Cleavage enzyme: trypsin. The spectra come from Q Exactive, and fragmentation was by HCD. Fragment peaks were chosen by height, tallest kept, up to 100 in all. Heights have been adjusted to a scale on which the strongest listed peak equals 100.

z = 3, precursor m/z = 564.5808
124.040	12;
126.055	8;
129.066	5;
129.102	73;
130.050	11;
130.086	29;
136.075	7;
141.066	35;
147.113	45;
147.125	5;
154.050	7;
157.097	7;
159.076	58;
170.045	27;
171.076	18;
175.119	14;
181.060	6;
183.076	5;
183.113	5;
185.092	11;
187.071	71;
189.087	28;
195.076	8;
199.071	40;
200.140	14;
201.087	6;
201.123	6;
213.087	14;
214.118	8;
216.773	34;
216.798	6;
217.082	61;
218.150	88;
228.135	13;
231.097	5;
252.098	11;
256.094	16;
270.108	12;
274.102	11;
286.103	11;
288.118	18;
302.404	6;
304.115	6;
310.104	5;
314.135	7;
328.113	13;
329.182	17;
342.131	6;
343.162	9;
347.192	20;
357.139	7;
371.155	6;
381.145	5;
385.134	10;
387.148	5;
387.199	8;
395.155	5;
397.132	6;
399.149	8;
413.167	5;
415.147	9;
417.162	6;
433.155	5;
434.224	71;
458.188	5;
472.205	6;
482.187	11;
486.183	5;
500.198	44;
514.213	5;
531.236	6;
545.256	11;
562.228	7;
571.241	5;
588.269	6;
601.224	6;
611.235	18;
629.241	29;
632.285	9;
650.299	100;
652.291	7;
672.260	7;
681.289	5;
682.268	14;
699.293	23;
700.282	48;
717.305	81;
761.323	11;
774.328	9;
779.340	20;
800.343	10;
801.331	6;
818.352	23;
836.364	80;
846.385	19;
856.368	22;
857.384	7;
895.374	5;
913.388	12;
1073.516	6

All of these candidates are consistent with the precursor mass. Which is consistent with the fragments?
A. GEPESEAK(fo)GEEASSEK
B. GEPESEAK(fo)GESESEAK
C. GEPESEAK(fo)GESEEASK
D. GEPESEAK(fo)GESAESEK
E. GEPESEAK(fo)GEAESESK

B fits best.

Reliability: 0.90
Assigned peaks: 650.30 (y6); 218.15 (y2); 836.36 (y8); 129.10 (y1-H2O); 187.07 (b2); 434.22 (y4); 217.08 (internal-ES); 159.08 (a2); 700.28 (b7); 147.11 (y1); 500.20 (b5); 199.07 (internal-ES-H2O); 629.24 (b6); 130.09 (y1-NH3); 189.09 (internal-ES-CO); 818.35 (y8-H2O); 856.37 (b8); 779.34 (y7); 347.19 (y3); 288.12 (internal-SEA); 611.24 (b6-H2O); 329.18 (y3-H2O); 256.09 (internal-GES-H2O); 682.27 (b7-H2O); 200.14 (y2-H2O); 228.14 (internal-AK(fo)); 913.39 (b9); 270.11 (internal-SEA-H2O); 286.10 (internal-SES-H2O); 482.19 (b5-H2O); 545.26 (y5-H2O); 274.10 (internal-GES); 632.29 (y6-H2O); 343.16 (internal-K(fo)GE); 214.12 (internal-K(fo)G); 314.14 (internal-PES); 472.21 (a5); 304.12 (internal-SES); 201.12 (y2-NH3); 201.09 (internal-EA); 417.16 (internal-ESEA); 514.21 (internal-PESEA); 433.16 (internal-ESES); 395.16 (b4-H2O); 413.17 (b4); 183.08 (internal-EA-H2O); 895.37 (b9-H2O)